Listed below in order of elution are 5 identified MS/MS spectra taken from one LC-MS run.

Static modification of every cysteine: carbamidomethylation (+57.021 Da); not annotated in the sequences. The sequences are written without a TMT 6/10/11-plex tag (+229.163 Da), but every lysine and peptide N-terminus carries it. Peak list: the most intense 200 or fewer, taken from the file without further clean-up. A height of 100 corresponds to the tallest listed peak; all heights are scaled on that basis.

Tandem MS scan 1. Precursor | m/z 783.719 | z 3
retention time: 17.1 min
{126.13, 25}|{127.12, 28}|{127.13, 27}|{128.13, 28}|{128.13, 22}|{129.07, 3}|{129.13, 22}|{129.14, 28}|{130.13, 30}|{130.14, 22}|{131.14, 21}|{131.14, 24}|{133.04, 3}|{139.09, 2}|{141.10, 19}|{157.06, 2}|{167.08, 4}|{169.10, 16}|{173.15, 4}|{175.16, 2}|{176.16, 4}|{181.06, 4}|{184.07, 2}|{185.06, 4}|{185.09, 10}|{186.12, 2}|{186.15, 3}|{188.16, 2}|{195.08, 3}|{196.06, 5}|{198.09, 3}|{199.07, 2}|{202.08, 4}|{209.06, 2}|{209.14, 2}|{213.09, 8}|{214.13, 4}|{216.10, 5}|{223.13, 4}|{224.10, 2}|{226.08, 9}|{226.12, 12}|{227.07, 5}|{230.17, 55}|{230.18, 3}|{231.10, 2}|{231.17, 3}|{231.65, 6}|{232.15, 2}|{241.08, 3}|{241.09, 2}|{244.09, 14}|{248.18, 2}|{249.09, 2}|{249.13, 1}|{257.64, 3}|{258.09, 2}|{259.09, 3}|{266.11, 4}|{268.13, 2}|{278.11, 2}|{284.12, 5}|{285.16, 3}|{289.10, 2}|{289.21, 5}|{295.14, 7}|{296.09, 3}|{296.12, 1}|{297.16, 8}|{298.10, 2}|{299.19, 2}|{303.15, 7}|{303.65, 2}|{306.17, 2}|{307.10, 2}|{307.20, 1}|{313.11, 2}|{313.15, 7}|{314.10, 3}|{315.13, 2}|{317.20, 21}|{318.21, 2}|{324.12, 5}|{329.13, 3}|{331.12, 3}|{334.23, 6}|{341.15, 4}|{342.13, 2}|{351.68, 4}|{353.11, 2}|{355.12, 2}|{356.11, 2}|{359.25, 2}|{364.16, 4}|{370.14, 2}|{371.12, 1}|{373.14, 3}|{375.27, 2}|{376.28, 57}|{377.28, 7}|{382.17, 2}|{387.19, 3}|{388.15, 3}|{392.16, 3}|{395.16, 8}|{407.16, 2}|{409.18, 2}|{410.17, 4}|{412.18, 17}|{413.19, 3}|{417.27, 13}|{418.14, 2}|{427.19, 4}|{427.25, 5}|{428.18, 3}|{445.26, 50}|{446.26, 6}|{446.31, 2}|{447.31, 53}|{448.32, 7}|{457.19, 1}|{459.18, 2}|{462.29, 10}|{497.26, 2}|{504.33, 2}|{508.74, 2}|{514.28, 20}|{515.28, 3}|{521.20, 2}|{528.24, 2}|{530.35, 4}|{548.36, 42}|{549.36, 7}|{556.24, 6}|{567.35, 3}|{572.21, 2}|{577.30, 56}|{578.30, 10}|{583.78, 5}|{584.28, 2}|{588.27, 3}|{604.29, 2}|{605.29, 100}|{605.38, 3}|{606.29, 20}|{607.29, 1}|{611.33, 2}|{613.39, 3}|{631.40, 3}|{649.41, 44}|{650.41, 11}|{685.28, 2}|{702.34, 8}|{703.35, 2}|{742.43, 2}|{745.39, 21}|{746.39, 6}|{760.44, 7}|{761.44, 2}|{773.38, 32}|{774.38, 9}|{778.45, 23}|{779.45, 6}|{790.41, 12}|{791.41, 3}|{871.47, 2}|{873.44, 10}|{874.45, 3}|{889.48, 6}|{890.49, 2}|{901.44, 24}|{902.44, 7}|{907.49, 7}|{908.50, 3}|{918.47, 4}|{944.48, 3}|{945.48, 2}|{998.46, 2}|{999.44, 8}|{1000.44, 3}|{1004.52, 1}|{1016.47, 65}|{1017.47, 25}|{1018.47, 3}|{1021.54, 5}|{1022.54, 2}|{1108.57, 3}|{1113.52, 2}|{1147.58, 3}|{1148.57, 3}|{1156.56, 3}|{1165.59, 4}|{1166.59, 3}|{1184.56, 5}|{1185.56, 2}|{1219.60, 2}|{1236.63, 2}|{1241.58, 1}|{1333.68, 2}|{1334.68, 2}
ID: SQCPAQDPAGSNEETTAK (prob. 0.99)
Modifications: only the fixed ones | Calculated monoisotopic mass: 2348.1320 Da | Stretches of unproven order: none
Assignments:
605.29,b3
1016.47,b7
376.28,y1
577.30,a3
230.17,cleaved tag
447.31,y2
445.26,b2
649.41,y4
548.36,y3
773.38,b5
130.13,reporter ion
129.14,reporter ion
128.13,reporter ion
127.12,reporter ion
127.13,reporter ion
1017.47,b7 isotope
126.13,reporter ion
901.44,b6
131.14,reporter ion
778.45,y5
130.14,reporter ion
128.13,reporter ion
129.13,reporter ion
745.39,a5
317.20,b1
131.14,reporter ion
606.29,b3 isotope
141.10,PA-CO internal
412.18,PAQD internal
169.10,PA internal
244.09,QD internal
417.27,a2
226.12,PAG internal
650.41,y4 isotope
873.44,a6
578.30,a3 isotope
185.09,DP-CO internal
774.38,b5 isotope
213.09,DP internal
702.34,b4
297.16,PAQ internal
999.44,b7-NH3
377.28,y1 isotope
902.44,b6 isotope
549.36,y3 isotope
907.49,y6
760.44,y5-H2O
448.32,y2 isotope
313.15,PAGS internal
556.24,PAGSNE internal
746.39,a5 isotope
779.45,y5 isotope
889.48,y6-H2O
446.26,b2 isotope
427.25,b2-H2O
284.12,DPA internal
1021.54,y7
289.21,a1
216.10,AGS internal
1184.56,b9
1165.59,y9
202.08,SN internal
341.15,QDP internal
427.19,PAGSN internal
530.35,y3-H2O
1000.44,b7-NH3 isotope
908.50,y6 isotope
388.15,GSNE internal
133.04,imm. C(cam)
241.08,EE-H2O internal
329.13,CPA internal
231.17,cleaved tag isotope
331.12,SNE internal
874.45,a6 isotope
198.09,AGS-H2O internal
1108.57,y8
631.40,y4-H2O
588.27,b3-NH3
1156.56,a9
413.19,PAQD internal isotope
129.07,AG internal
259.09,EE internal
373.14,NEE internal
1166.59,y9 isotope
1018.47,b7 2nd isotope
1148.57,y9-NH3
1147.58,y9-H2O
761.44,y5-H2O isotope
1185.56,b9 isotope
313.11,SNE-H2O internal
315.13,AQD internal
231.10,ET internal
998.46,b7-H2O
359.25,y1-NH3
318.21,b1 isotope
1333.68,y11
1022.54,y7 isotope
890.49,y6-H2O isotope
258.09,CP internal
184.07,SN-H2O internal
1113.52,b8
1334.68,y11 isotope
289.10,QC internal
703.35,b4 isotope
1219.60,y10-NH3
355.12,NEE-H2O internal
1236.63,y10
1241.58,b10
1004.52,y7-NH3
457.19,QCPA internal

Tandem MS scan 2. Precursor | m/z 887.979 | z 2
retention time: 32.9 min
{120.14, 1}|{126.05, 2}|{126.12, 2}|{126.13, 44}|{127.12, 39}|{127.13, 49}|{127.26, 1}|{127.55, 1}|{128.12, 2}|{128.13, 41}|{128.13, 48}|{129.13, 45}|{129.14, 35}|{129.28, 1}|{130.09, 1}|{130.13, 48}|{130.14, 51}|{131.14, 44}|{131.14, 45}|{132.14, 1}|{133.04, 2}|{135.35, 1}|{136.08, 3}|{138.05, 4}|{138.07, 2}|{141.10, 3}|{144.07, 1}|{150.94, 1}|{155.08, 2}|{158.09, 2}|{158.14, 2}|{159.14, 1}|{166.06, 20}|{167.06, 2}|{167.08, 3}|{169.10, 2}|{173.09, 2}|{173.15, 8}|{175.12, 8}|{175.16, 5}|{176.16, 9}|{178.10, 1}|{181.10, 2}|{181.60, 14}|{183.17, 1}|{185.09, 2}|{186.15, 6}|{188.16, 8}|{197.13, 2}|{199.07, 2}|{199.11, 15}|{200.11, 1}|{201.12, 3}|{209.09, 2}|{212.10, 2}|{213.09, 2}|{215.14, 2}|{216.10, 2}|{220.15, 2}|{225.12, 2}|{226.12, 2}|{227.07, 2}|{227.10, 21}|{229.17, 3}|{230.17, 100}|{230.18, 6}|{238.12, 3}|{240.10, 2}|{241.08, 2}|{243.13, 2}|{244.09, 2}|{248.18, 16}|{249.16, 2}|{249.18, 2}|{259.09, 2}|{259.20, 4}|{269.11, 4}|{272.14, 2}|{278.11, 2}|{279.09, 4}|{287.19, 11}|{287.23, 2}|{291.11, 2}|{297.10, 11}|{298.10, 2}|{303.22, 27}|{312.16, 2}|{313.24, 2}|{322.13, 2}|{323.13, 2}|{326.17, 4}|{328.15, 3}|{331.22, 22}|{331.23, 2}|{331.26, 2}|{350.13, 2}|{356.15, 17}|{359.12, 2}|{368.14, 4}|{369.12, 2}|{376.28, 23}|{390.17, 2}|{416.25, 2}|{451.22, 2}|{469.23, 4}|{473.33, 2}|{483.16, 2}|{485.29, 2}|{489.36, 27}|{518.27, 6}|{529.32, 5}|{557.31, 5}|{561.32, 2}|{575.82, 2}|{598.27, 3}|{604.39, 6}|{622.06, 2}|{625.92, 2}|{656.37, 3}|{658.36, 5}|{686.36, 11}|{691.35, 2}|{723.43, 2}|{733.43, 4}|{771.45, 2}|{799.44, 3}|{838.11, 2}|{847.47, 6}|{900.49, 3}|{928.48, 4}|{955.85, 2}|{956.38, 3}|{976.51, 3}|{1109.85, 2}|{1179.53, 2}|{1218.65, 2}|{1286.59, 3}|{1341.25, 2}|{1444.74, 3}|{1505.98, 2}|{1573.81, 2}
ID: TPEELENEDLK (prob. 0.99)
Modifications: only the fixed ones | Calculated monoisotopic mass: 1773.9402 Da | From protein: SEC14-like protein 1 (Sec14l1, A6HL08) | Stretches of unproven order: P2-E3
Assignments:
230.17,cleaved tag
130.14,reporter ion
127.13,reporter ion
128.13,reporter ion
130.13,reporter ion
129.13,reporter ion
131.14,reporter ion
131.14,reporter ion
126.13,reporter ion
128.13,reporter ion
127.12,reporter ion
129.14,reporter ion
489.36,y2
303.22,a1
376.28,y1
331.22,b1
356.15,PEE internal
686.36,b4
847.47,y5
604.39,y3
557.31,b3
529.32,a3
658.36,a4
469.23,PEEL internal
733.43,y4
928.48,b6
1286.59,b9
976.51,y6
598.27,PEELE internal
799.44,b5
1444.74,y10
900.49,a6
1218.65,y8
771.45,a5
126.12,reporter ion
359.12,NED internal
128.12,reporter ion
132.14,reporter ion isotope

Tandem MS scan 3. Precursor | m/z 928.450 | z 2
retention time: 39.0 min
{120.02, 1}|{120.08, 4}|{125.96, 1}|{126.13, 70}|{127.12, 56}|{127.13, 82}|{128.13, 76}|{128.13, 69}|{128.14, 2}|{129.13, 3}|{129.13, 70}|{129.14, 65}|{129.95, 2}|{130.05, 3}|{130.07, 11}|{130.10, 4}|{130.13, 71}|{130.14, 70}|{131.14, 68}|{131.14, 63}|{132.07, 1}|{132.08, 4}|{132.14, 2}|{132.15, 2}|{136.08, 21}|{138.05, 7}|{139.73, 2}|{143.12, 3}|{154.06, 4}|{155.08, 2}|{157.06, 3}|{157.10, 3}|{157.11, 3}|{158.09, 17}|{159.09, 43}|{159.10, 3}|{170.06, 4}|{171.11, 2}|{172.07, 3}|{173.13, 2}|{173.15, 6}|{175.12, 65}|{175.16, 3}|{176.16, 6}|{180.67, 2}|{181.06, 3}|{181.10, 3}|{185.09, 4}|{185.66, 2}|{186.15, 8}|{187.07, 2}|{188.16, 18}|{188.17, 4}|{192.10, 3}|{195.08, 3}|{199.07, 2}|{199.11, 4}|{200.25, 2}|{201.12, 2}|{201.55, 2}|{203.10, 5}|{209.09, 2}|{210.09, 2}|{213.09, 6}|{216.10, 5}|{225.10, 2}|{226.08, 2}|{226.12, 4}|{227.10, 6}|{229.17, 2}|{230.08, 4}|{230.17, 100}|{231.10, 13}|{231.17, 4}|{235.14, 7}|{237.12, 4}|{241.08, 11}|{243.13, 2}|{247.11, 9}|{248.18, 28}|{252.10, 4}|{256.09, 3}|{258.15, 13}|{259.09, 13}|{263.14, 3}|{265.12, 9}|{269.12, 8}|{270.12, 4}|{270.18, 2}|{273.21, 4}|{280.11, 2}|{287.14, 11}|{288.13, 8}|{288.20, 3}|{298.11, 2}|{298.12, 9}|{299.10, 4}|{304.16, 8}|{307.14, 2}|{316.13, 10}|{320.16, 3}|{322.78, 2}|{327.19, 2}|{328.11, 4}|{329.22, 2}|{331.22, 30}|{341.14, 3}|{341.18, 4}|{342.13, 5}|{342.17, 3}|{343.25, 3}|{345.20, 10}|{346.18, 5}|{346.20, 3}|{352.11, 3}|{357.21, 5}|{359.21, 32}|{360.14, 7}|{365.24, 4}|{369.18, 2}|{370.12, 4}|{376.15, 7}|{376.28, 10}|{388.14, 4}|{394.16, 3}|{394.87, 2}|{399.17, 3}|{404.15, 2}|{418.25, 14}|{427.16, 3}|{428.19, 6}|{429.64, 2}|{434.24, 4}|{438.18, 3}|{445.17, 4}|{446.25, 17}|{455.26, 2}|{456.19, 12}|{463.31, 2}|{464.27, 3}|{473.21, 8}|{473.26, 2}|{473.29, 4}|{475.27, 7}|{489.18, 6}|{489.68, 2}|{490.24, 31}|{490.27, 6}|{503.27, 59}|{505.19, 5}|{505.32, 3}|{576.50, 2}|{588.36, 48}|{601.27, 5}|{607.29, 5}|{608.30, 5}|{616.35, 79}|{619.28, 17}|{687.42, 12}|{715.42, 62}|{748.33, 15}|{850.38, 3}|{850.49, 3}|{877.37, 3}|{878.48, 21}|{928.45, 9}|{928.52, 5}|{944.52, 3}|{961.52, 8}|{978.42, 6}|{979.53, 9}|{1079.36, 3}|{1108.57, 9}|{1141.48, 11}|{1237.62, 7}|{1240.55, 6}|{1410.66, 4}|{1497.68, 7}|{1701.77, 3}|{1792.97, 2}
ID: ESGLVYTEEEWER (prob. 0.99)
Modifications: only the fixed ones | Calculated monoisotopic mass: 1854.8839 Da | Stretches of unproven order: none
Assignments:
230.17,cleaved tag
127.13,reporter ion
616.35,b4
128.13,reporter ion
130.13,reporter ion
129.13,reporter ion
126.13,reporter ion
130.14,reporter ion
128.13,reporter ion
131.14,reporter ion
175.12,y1
129.14,reporter ion
131.14,reporter ion
715.42,b5
503.27,b3
127.12,reporter ion
588.36,a4
159.09,imm. W
359.21,b1
490.24,y3
331.22,a1
136.08,imm. Y
878.48,b6
619.28,y4
158.09,y1-NH3
446.25,b2
748.33,y5
418.25,a2
259.09,EE internal
258.15,SGL internal
231.10,TE internal
687.42,a5
287.14,y2-NH3
1141.48,y8
241.08,EE-H2O internal
316.13,EW internal
247.11,YT-H2O internal
1108.57,b8
265.12,YT internal
928.45,precursor^2+
298.12,EW-H2O internal
979.53,b7
961.52,b7-H2O
473.21,y3-NH3
288.13,EW-CO internal
304.16,y2
475.27,a3
1497.68,y12
376.15,YTE-H2O internal
360.14,TEE internal
235.14,VY-CO internal
1237.62,b9
213.09,TE-H2O internal
978.42,y7
489.18,TEEE internal
1240.55,y9
203.10,TE-CO internal
357.21,SGLV internal
342.13,TEE-H2O internal
601.27,y4-H2O
1410.66,y11
237.12,YT-CO internal
231.17,cleaved tag isotope
370.12,EEE-H2O internal
388.14,EEE internal
445.17,EEW internal
129.13,reporter ion
850.49,a6
159.10,y1-NH3 isotope
157.11,y1-H2O
877.37,y6
263.14,VY internal
394.16,YTE internal
143.12,GL-CO internal
427.16,EEW-H2O internal
270.18,GLV internal
171.11,GL internal
128.14,reporter ion

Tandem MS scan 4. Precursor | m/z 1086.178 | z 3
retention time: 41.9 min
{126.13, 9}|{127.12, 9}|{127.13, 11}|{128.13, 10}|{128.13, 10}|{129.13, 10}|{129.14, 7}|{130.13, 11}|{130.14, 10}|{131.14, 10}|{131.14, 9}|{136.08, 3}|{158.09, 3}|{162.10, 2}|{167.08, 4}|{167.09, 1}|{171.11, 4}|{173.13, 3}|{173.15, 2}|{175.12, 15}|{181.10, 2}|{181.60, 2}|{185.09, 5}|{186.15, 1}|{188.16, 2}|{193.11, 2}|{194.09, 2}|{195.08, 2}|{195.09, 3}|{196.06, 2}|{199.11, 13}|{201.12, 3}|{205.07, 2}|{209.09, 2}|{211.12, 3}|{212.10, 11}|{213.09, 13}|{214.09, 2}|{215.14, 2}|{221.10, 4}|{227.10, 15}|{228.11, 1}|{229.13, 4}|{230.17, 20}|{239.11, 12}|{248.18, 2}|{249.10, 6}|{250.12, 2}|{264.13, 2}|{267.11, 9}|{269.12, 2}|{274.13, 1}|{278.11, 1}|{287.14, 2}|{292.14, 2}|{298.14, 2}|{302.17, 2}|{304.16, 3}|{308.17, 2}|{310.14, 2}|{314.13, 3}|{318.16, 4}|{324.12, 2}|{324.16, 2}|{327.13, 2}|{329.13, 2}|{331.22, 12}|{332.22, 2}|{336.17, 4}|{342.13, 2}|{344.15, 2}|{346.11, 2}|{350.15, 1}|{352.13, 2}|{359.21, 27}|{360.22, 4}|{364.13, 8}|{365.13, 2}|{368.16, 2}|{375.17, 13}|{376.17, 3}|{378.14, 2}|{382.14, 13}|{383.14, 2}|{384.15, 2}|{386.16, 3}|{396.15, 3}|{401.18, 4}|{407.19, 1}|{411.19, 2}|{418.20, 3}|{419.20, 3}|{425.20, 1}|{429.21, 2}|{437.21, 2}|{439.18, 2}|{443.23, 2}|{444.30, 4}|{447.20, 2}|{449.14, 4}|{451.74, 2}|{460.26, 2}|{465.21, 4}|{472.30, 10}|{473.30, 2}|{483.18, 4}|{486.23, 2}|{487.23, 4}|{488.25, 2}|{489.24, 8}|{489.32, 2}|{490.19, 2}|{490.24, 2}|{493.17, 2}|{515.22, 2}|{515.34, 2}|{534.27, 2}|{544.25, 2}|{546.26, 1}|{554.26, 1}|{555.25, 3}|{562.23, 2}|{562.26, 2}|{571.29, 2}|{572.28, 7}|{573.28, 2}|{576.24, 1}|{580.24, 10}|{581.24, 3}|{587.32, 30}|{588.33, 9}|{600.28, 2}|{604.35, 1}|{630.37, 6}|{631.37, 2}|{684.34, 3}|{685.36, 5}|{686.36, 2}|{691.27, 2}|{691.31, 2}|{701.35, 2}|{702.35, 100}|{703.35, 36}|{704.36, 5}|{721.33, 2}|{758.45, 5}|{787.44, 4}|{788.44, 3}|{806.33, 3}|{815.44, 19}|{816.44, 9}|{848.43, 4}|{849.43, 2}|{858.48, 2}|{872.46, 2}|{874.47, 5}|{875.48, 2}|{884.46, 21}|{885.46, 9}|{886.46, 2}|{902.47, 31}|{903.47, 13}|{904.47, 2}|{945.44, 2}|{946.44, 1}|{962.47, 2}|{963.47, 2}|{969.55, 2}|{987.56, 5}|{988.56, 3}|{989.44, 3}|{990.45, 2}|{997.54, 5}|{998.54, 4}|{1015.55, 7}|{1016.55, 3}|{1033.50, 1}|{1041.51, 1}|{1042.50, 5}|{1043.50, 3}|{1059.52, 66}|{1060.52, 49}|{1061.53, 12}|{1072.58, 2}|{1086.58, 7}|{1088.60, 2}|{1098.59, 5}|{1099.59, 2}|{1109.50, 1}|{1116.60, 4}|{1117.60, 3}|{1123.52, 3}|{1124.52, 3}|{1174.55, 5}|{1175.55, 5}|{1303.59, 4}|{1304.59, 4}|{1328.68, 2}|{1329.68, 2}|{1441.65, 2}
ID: ELDDISLTPDPEPTHEDPNYLM(ox)ANER (prob. 0.98)
Modifications: oxidation on M22 | Calculated monoisotopic mass: 3255.5081 Da | From protein: Protein RUFY3 (Rufy3, Q5FVJ0) | Stretches of unproven order: P9-D10, P11-D17, P18-M22
Assignments:
702.35,b4
1059.52,y9-CH4SO
1060.52,y9-CH4SO isotope
703.35,b4 isotope
902.47,b6
587.32,b3
359.21,b1
884.46,b6-H2O
230.17,cleaved tag
815.44,b5
175.12,y1
227.10,PE internal
903.47,b6 isotope
375.17,PNY internal
199.11,TP internal
213.09,PD internal
382.14,HED internal
239.11,TH internal
331.22,a1
1061.53,y9-CH4SO 2nd isotope
127.13,reporter ion
212.10,PN internal
130.13,reporter ion
128.13,reporter ion
128.13,reporter ion
130.14,reporter ion
580.24,PTHED internal
129.13,reporter ion
472.30,b2
131.14,reporter ion
885.46,b6-H2O isotope
267.11,HE internal
588.33,b3 isotope
131.14,reporter ion
816.44,b5 isotope
127.12,reporter ion
126.13,reporter ion
364.13,HED-H2O internal
489.24,y4
572.28,y5-CH4SO
1015.55,b7
129.14,reporter ion
249.10,HE-H2O internal
997.54,b7-H2O
704.36,b4 2nd isotope
874.47,a6
1175.55,y10-CH4SO isotope
1174.55,y10-CH4SO
987.56,a7
1098.59,b8-H2O
185.09,PD-CO internal
685.36,y6-CH4SO
318.16,PTH-H2O internal
360.22,b1 isotope
1116.60,b8
401.18,y3-NH3
1303.59,y11-CH4SO
483.18,THED internal
787.44,a5
444.30,a2
221.10,TH-H2O internal
171.11,TP-CO internal
998.54,b7-H2O isotope
465.21,EPTH internal
1304.59,y11-CH4SO isotope
848.43,y7-CH4SO
336.17,PTH internal
201.12,IS internal
1123.52,y9
173.13,IS-CO internal
1117.60,b8 isotope
1016.55,b7 isotope
418.20,y3
988.56,a7 isotope
581.24,PTHED internal isotope
376.17,PNY internal isotope
304.16,y2
1124.52,y9 isotope
158.09,y1-NH3
314.13,TPD internal
788.44,a5 isotope
684.34,b4-H2O
136.08,imm. Y
211.12,TH-CO internal
1099.59,b8-H2O isotope
439.18,PDPE internal
962.47,y8-CH4SO
215.14,LT internal
287.14,y2-NH3
344.15,LDD internal
904.47,b6 2nd isotope
686.36,y6-CH4SO isotope
875.48,a6 isotope
368.16,THE internal
473.30,b2 isotope
383.14,HED internal isotope
1328.68,b10
324.12,DPE-H2O internal
490.19,DPNY internal
488.25,PNYL internal
1088.60,a8
411.19,TPDP internal
181.10,TP-H2O internal
209.09,PE-H2O internal
250.12,NY-CO internal
302.17,SLT internal
310.14,PDP internal
342.13,DPE internal
365.13,HED-H2O internal isotope
1329.68,b10 isotope
849.43,y7-CH4SO isotope
214.09,PD internal isotope
490.24,y4 isotope
562.26,y9^2+
332.22,a1 isotope
324.16,PEP internal
327.13,DPN internal
963.47,y8-CH4SO isotope
573.28,y5-CH4SO isotope
886.46,b6-H2O 2nd isotope
691.31,PEPTHE internal
228.11,PE internal isotope
425.20,PEPT internal
278.11,NY internal
350.15,THE-H2O internal

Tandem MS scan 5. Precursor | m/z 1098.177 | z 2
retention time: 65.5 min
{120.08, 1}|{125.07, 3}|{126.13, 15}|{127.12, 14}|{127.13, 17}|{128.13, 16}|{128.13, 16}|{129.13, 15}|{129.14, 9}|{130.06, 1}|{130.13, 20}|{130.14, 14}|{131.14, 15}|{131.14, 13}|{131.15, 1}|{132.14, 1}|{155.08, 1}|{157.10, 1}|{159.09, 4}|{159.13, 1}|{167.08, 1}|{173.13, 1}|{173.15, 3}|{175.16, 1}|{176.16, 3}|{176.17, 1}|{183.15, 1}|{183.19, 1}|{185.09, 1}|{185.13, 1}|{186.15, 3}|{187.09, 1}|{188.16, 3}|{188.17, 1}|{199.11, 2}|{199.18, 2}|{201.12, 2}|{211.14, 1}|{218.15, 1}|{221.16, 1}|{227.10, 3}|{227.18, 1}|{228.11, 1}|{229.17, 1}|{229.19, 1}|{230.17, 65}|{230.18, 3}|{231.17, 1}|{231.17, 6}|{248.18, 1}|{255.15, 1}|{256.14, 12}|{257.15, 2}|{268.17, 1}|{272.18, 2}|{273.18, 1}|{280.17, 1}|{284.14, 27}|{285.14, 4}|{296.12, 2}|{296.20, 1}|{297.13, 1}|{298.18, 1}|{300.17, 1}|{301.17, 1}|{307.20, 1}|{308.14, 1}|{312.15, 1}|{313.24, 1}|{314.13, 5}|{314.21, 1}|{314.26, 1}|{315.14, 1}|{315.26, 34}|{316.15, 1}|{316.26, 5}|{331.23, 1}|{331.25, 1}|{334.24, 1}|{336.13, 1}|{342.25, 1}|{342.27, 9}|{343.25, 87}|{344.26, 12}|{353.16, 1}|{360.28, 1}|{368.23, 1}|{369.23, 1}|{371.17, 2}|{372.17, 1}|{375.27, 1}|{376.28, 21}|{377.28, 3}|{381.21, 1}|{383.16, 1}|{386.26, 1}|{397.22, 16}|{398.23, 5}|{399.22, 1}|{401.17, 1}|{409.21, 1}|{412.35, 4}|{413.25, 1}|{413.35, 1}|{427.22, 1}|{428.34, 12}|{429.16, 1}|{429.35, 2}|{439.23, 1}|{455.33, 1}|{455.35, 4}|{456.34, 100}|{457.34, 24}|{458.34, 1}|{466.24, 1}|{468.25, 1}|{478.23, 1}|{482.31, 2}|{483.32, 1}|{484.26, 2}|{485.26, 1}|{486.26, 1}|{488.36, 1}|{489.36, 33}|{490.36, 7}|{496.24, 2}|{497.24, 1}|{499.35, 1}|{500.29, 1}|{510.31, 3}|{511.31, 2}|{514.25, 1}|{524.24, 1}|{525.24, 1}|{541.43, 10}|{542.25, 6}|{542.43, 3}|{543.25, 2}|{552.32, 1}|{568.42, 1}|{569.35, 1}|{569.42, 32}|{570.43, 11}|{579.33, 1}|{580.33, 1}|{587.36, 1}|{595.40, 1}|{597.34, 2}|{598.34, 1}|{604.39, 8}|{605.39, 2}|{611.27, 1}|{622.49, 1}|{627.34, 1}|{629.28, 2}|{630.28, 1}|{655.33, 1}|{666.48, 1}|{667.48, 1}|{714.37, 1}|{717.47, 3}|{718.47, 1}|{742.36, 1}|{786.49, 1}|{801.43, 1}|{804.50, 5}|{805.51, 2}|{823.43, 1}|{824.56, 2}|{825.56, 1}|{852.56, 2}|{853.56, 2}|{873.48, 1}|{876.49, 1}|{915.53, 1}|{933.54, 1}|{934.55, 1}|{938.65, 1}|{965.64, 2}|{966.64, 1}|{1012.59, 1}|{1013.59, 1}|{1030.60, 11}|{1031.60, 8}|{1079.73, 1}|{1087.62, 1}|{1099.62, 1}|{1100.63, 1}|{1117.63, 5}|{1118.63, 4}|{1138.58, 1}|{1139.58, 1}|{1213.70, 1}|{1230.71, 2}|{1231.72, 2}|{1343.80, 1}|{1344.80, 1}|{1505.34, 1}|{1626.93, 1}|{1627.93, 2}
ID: ILIPWLLSPESLDIK (prob. 0.99)
Modifications: only the fixed ones | Calculated monoisotopic mass: 2194.3383 Da | From protein: Atlastin-1 (Atl1, Q6PST4) | Stretches of unproven order: none
Assignments:
456.34,b2
343.25,b1
230.17,cleaved tag
315.26,a1
489.36,y2
569.42,b3
284.14,PW internal
457.34,b2 isotope
376.28,y1
130.13,reporter ion
127.13,reporter ion
397.22,IPW internal
128.13,reporter ion
128.13,reporter ion
129.13,reporter ion
131.14,reporter ion
126.13,reporter ion
130.14,reporter ion
127.12,reporter ion
131.14,reporter ion
344.26,b1 isotope
428.34,a2
256.14,PW-CO internal
1030.60,y7
570.43,b3 isotope
541.43,a3
129.14,reporter ion
604.39,y3
1031.60,y7 isotope
490.36,y2 isotope
542.25,PESLD internal
231.17,cleaved tag isotope
314.13,SPE internal
1117.63,y8
316.26,a1 isotope
804.50,y5
398.23,IPW internal isotope
1118.63,y8 isotope
285.14,PW internal isotope
159.09,imm. W
227.10,PE internal
510.31,LIPW internal
542.43,a3 isotope
717.47,y4
377.28,y1 isotope
272.18,WL-CO internal
429.35,a2 isotope
1231.72,y9 isotope
852.56,b5
605.39,y3 isotope
543.25,PESLD internal isotope
296.12,SPE-H2O internal
1230.71,y9
853.56,b5 isotope
257.15,PW-CO internal isotope
805.51,y5 isotope
597.34,PWLLS internal
199.11,PE-CO internal
511.31,LIPW internal isotope
965.64,b6
824.56,a5
201.12,LS internal
199.18,LI-CO internal
280.17,LSP-H2O internal
1012.59,y7-H2O
666.48,b4
718.47,y4 isotope
300.17,WL internal
966.64,b6 isotope
316.15,SLD internal
1344.80,y10 isotope
185.09,SP internal
825.56,a5 isotope
427.22,LSPE internal
157.10,SP-CO internal
167.08,SP-H2O internal
1343.80,y10
401.17,SPES internal
1013.59,y7-H2O isotope
933.54,y6
227.18,LI internal
211.14,IP internal
655.33,PESLDI internal
667.48,b4 isotope
598.34,PWLLS internal isotope
183.15,IP-CO internal
173.13,LS-CO internal
915.53,y6-H2O
1626.93,y12
297.13,SPE-H2O internal isotope
314.21,LLS internal
934.55,y6 isotope
587.36,y3-NH3
458.34,b2 2nd isotope
298.18,LSP internal
315.14,SPE internal isotope
273.18,WL-CO internal isotope
132.14,reporter ion isotope
228.11,PE internal isotope
786.49,y5-H2O
296.20,LLS-H2O internal
500.29,WLLS internal
131.15,reporter ion
413.25,WLL internal

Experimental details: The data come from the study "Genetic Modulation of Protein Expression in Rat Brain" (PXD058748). Sample from Rattus norvegicus. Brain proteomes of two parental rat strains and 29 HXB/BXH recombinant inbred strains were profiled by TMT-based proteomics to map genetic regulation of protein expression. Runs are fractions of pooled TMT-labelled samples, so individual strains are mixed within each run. The sample: material: whole brain. Peptides were produced with trypsin as the protease. Tandem mass spectra were obtained on Orbitrap Fusion by means of HCD fragmentation.